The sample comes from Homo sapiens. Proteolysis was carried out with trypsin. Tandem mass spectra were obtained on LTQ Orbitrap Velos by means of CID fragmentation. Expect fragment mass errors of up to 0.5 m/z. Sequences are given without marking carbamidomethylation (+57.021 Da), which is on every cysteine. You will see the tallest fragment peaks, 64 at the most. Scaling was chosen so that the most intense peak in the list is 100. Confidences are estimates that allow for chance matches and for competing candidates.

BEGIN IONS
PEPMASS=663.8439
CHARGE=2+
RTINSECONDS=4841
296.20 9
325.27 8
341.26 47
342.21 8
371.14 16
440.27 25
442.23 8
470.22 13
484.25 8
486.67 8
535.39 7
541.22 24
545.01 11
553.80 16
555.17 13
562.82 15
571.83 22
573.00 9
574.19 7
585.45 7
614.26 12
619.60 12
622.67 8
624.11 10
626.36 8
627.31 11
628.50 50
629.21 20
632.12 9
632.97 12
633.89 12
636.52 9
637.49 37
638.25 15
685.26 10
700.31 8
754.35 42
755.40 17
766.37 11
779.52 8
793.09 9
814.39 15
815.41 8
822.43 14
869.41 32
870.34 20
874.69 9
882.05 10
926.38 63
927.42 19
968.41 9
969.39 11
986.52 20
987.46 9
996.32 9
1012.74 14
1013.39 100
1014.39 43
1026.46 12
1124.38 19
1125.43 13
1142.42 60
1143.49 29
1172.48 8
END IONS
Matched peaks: 341.26: y2, 440.27: y3, 541.22: y4, 754.35: y6, 869.41: y7, 926.38: y8, 1013.39: y9, 1142.42: y10, 571.83: y10 2+, 628.50: y11 2+, 986.52: b10, 1172.48: b11, 555.17: b6-H2O, 968.41: b10-H2O, 969.39: b10-NH3, 755.40: y6 isotope, 927.42: y8 isotope, 987.46: b10 isotope, 1014.39: y9 isotope, 1143.49: y10 isotope
Possible sequences:
* ALESGDVNTVWK(+8) (very strong)
Modified residues: a heavy SILAC label on K12 | Chemical formula: C52[13C]6H91N13[15N]2O20 | Error: +1.9 ppm | Bonds covered: 10 of 11 | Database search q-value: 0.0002 | Source protein: Ras GTPase-activating-like protein IQGAP1 (IQGAP1, P46940) | Residues: 466-477 | Protein's organism: Homo sapiens | Measured neutral mass: 1325.673 Da | Order taken from the database: V7-N8